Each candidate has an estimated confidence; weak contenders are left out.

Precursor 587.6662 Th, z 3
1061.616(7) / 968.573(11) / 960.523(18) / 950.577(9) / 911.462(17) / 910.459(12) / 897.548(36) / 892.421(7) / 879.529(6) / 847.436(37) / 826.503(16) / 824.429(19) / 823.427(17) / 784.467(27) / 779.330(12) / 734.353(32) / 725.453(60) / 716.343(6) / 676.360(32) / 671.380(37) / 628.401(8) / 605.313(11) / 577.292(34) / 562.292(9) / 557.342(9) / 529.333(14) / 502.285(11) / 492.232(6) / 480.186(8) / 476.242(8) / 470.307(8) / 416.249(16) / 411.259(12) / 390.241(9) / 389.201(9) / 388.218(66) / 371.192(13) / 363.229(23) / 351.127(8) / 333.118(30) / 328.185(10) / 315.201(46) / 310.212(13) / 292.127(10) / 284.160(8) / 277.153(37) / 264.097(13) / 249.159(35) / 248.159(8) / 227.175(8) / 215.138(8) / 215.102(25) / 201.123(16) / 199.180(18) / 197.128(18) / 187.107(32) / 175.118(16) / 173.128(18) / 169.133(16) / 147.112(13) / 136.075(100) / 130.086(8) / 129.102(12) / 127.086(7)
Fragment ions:
147.112: y1 +K
315.201: y3 +PA
416.249: y4 +T
529.333: y5 +L
628.401: y6 +V
725.453: y7 +P
363.229: y7++
826.503: y8 +T
968.573: y10 +AA
201.123: b2 +IS
389.201: b4 +ST
502.285: b5 +L
129.102: y1-H2O
130.086: y1-NH3
879.529: y9-H2O
371.192: b4-H2O
173.128: a2
310.212: internal-PVL
411.259: internal-TPVL
136.075: imm(Y)
Putative peptide: ISSTLYQAATPVLTPAK
Confidence: 99%
Modified residues: none
Chemical formula: C80H133N19O25
Explained intensity: 35%
Protein match: Dolichyl-diphosphooligosaccharide--protein glycosyltransferase subunit KCP2 (KRTCAP2, P86229)
Protein positions: 111-127
Taxon: Canis lupus
Measured neutral mass: 1759.977 Da
Probably co-isolated: LYLINSPVVR (2+), giving y1 175.118, b2 277.153, b3 390.241, y4 470.307, y5 557.342, y6 671.380, y7 784.467, y8 897.548

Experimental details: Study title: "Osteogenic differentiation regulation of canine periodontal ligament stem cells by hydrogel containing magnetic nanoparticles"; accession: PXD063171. The origin of the sample is Canis lupus lupus. Proteins extracted in urea/TEAB with protease inhibitor (EasyPep kit), reduced with TCEP, alkylated with iodoacetamide, digested 3 h, cleaned up, dried and resuspended in 0.1% formic acid; analysed on a Q Exactive. Recorded for this sample: material: periodontal ligament stem cells. Proteins were subjected to digestion with trypsin. The experiment used Q Exactive as its mass spectrometer.